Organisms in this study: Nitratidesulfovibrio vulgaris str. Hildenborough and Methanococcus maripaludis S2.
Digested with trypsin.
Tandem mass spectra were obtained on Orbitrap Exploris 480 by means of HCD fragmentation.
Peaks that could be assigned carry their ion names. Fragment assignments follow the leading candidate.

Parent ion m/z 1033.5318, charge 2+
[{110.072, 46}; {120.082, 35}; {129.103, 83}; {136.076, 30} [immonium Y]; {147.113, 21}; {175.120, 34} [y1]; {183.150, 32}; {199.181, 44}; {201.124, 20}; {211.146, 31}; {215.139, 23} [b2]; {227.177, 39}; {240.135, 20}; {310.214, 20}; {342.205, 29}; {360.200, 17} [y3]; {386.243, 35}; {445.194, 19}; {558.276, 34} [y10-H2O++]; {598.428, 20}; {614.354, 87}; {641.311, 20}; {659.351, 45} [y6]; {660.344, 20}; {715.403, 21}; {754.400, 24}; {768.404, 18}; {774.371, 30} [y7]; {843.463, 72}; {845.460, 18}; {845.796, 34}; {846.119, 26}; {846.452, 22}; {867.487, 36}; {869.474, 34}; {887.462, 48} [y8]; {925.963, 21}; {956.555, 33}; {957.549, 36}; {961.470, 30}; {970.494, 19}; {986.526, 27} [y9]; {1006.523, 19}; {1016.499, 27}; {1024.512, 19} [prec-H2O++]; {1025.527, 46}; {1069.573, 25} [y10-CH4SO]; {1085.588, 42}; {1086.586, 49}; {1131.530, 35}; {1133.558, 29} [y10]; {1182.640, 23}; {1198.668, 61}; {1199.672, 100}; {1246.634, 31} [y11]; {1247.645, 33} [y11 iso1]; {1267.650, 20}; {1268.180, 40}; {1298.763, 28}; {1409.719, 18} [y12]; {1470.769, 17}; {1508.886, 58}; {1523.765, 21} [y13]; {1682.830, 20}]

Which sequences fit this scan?
LTGGDVNYLM(+15.99)VLDGELGQR
ID confidence: strong, 90%
Next best: none found
Probably mixed in: LLDTDPLVLEIGATPGDVVK [z=2] - y1 147.113, b2 227.177, b3 342.205, y6 614.354, y7 715.403, y9 843.463, b8 867.487, y11 1085.588, y12 1198.668